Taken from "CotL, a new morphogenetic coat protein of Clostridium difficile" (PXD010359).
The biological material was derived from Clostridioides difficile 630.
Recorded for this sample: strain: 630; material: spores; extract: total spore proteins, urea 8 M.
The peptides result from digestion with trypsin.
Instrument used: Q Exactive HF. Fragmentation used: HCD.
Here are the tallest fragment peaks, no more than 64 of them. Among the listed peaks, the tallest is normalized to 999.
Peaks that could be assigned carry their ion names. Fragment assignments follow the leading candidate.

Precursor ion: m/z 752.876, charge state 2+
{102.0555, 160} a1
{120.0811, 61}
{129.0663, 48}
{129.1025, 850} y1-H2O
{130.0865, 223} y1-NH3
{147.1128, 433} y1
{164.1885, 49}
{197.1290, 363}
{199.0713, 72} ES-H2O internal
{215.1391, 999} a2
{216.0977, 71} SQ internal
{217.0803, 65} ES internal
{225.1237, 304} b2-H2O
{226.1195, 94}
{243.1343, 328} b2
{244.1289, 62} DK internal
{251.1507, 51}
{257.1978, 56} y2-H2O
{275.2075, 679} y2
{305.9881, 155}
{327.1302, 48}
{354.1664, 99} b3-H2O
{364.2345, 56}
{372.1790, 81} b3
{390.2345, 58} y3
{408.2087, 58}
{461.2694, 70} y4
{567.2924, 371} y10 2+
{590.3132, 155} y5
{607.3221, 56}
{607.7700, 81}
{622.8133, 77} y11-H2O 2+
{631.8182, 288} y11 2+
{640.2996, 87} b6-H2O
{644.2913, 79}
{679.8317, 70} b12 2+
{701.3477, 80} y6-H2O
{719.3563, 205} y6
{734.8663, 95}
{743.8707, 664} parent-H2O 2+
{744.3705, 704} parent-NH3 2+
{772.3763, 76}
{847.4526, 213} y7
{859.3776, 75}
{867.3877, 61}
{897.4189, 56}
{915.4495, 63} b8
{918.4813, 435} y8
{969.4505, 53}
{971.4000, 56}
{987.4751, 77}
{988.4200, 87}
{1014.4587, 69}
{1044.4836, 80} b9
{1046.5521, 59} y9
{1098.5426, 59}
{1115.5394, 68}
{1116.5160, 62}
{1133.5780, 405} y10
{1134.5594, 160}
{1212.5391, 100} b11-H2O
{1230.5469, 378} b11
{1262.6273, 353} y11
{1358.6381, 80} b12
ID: EIESQAKEEADKK (confident, 99%)
Modifications: none; Share of listed intensity explained: 81%; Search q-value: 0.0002; Protein: Ribonuclease Y (rny, Q18BJ3); Organism: Clostridioides difficile; Stretches of unproven order: E1-I2